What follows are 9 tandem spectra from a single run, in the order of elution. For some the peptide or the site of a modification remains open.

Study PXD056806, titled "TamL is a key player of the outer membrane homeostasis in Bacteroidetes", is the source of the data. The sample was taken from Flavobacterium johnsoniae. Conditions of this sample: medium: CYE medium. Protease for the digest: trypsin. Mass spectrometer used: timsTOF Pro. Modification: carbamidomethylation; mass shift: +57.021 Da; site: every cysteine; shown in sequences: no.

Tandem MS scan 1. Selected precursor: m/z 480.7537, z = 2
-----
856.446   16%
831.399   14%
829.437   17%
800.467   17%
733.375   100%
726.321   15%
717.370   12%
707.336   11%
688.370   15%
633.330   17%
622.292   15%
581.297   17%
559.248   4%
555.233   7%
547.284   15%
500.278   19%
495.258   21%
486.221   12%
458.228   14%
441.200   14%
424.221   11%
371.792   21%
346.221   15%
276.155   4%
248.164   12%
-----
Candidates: no peptide assigned

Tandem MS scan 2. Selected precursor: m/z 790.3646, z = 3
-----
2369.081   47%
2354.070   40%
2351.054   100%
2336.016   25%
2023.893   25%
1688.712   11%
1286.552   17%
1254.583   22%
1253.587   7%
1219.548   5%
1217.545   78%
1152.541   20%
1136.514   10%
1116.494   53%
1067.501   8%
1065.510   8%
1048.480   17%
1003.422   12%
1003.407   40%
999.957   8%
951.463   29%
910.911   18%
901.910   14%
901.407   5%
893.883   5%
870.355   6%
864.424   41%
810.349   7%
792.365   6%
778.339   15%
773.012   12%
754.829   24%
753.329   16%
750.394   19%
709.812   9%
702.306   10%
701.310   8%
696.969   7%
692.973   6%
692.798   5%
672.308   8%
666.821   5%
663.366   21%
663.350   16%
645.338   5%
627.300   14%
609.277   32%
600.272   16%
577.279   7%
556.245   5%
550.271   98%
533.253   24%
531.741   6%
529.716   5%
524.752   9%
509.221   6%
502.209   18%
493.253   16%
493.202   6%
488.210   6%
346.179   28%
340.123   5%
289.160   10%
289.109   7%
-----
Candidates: unknown

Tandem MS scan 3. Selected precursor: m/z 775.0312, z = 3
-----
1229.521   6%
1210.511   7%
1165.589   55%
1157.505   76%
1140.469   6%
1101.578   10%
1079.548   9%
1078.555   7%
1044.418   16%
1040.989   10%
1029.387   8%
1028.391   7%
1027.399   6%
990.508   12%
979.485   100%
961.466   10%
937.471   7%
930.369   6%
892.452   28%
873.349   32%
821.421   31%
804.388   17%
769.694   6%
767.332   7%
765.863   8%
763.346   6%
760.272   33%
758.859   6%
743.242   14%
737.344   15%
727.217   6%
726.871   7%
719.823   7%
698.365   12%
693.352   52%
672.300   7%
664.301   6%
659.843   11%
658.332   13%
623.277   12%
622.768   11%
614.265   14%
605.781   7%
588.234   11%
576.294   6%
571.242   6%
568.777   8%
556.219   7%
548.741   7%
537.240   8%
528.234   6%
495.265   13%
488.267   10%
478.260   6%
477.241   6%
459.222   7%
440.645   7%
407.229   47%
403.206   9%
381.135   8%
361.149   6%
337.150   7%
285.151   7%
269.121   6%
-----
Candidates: unidentified
Several fragments fit a peptide of similar m/z: NQNCNELGNISVSAQGGTAPYK (3+), giving y3 = 407.23, y7 = 693.35, b6 = 760.27, b7 = 873.35, y9 = 892.45, b8 = 930.37, y10 = 979.49, b9 = 1044.42, y11 = 1078.56, b10 = 1157.51, y12 = 1165.59

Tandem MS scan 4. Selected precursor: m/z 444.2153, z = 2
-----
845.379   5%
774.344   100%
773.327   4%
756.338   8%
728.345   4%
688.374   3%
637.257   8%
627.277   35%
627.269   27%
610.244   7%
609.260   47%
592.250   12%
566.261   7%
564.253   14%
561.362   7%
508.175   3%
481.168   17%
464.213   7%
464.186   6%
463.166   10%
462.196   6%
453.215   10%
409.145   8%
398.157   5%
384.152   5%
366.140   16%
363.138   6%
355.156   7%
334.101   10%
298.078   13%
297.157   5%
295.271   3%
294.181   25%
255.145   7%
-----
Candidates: no confident match

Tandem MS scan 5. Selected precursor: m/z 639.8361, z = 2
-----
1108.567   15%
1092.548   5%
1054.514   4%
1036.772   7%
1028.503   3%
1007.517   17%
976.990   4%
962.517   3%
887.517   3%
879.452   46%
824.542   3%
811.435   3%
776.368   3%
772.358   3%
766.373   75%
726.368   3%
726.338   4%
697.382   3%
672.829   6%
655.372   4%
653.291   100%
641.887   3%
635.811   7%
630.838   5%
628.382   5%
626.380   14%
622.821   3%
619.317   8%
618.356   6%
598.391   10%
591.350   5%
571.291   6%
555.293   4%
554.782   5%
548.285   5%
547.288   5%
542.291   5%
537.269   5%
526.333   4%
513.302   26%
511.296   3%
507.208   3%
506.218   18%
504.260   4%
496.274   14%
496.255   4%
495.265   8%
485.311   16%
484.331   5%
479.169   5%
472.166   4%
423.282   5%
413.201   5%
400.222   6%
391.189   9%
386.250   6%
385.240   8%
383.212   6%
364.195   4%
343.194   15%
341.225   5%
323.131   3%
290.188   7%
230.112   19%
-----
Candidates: unknown

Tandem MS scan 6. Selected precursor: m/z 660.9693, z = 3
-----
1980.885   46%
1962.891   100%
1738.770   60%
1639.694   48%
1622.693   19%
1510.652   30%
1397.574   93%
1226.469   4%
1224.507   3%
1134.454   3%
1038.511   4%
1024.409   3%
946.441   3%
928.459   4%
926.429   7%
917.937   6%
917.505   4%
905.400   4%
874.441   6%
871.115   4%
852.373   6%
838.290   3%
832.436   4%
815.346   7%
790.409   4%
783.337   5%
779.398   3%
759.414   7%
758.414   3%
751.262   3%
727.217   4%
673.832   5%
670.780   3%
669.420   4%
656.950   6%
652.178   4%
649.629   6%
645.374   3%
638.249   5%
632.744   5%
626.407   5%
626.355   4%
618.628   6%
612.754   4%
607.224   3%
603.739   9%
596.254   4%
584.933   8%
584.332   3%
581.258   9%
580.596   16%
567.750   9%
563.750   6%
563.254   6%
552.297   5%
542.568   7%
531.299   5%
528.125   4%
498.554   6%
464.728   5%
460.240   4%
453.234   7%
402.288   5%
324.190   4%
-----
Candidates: unassigned

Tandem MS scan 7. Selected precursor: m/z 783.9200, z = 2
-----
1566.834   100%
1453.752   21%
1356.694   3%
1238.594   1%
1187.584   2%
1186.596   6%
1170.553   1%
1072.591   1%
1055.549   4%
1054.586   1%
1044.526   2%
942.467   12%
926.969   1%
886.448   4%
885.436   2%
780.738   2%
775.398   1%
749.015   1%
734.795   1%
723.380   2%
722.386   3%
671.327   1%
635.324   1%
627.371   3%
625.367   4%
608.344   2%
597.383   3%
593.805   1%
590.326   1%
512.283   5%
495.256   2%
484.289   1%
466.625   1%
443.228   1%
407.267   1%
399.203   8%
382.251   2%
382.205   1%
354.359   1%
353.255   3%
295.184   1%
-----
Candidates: no confident match

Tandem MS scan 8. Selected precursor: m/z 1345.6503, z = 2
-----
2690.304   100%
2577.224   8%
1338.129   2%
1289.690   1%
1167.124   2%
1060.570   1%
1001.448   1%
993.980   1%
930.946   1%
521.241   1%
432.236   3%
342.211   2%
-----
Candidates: no peptide assigned

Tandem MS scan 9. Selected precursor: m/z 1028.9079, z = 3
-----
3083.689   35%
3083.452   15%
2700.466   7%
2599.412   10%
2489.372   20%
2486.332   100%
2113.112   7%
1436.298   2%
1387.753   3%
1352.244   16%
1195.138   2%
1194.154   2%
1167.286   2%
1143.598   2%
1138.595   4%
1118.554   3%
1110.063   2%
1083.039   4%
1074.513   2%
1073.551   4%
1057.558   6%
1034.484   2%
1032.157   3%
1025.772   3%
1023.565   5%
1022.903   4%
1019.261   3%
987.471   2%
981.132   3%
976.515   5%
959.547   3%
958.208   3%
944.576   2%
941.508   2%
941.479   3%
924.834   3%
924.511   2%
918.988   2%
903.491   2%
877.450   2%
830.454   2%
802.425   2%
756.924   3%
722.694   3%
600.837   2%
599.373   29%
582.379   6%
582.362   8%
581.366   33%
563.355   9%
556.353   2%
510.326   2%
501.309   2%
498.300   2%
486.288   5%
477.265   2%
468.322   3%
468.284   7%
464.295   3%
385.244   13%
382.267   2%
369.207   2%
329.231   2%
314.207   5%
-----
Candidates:
* TLVATLPLYLNALTGNGVHLVTVNDYLAK with an M+1 precursor, 0.60
Fragment assignments: b6-H2O = 581.37, b6 = 599.37, b4 = 385.24, b5-H2O = 468.28, b3 = 314.21, b5 = 486.29, p-NH3 3+ = 1022.90, y4-NH3 = 477.27